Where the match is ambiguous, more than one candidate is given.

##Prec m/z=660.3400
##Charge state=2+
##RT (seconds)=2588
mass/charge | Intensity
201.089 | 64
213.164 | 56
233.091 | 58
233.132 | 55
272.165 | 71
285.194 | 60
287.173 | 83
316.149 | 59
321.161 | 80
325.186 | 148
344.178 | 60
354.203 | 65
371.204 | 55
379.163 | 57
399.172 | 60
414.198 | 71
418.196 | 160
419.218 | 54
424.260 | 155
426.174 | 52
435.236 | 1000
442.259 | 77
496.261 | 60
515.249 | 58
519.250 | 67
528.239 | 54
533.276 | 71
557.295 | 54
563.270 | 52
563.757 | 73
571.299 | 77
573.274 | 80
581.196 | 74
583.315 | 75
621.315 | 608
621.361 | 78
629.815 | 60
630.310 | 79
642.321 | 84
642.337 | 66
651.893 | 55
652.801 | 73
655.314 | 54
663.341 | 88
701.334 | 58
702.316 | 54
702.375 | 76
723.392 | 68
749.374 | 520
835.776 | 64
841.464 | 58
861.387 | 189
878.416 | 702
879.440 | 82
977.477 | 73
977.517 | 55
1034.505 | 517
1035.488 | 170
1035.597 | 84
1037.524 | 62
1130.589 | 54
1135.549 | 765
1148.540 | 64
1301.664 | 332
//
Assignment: AITGVEQWPYR, 50% or ALTGVEQWPYR, 50%
Measured neutral mass: 1318.665 Da
Ion assignments under the best match:
435.236  y3
621.315  y4
749.374  y5
878.416  y6
977.477  y7
1034.505  y8
1135.549  y9
321.161  y2-17
861.387  y6-17
325.186  b4-18
424.260  b5-18
414.198  internal-GVEQ

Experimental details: The proteins underwent trypsin digestion. Acquisition was done on timsTOF Pro.